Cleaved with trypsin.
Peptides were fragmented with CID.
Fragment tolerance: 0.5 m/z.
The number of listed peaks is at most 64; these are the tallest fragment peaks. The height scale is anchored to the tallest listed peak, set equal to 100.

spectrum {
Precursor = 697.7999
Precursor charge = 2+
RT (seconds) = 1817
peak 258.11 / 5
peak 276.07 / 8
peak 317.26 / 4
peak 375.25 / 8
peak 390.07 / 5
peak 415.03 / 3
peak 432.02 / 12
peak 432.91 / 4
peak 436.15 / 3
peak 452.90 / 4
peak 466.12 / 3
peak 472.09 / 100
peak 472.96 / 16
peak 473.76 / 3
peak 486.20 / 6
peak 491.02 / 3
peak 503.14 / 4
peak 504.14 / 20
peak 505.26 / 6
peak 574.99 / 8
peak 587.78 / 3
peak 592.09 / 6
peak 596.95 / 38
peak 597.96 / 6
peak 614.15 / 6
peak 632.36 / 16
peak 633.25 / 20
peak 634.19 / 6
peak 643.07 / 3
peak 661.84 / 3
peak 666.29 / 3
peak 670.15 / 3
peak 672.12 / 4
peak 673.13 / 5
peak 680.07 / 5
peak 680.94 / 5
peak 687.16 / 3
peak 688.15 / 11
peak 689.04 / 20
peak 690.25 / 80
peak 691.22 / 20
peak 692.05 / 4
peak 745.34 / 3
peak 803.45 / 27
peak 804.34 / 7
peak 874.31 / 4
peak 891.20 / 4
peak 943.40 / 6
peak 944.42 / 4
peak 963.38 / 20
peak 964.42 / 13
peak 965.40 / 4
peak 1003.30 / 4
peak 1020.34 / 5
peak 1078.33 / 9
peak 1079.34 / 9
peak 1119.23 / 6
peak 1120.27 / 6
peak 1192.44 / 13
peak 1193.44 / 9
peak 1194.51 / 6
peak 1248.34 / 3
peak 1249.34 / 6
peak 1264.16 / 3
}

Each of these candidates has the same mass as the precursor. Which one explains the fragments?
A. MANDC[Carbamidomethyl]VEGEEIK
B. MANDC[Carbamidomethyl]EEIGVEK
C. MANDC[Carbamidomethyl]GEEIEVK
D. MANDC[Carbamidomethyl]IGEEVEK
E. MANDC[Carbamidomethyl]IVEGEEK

It's D: MANDC[Carbamidomethyl]IGEEVEK. Matched b and y ions per candidate: 12 for A, 14 for B, 12 for C, 18 for D and 14 for E.

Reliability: 99%
Matched peaks:
* 690.25 = y_6
* 596.95 = y_10²⁺
* 803.45 = y_7
* 689.04 = prec-H2O²⁺
* 963.38 = y_8
* 691.22 = y_6 13C
* 633.25 = y_5
* 504.14 = y_4
* 632.36 = y_11²⁺
* 964.42 = y_8 13C
* 1192.44 = y_10
* 432.02 = b_4
* 688.15 = b_6-NH3
* 1078.33 = y_9
* 1193.44 = y_10 13C
* 276.07 = y_2
* 375.25 = y_3
* 574.99 = b_5-NH3
* 804.34 = y_7 13C
* 1119.23 = b_10
* 592.09 = b_5
* 505.26 = y_4 13C
* 634.19 = y_5 13C
* 486.20 = y_4-H2O
* 1120.27 = b_10 13C
* 258.11 = y_2-H2O
* 1020.34 = b_9
* 874.31 = b_8-NH3
* 432.91 = b_4 13C
* 891.20 = b_8
* 1003.30 = b_9-NH3
* 415.03 = b_4-NH3
* 1248.34 = b_11
* 687.16 = b_6-H2O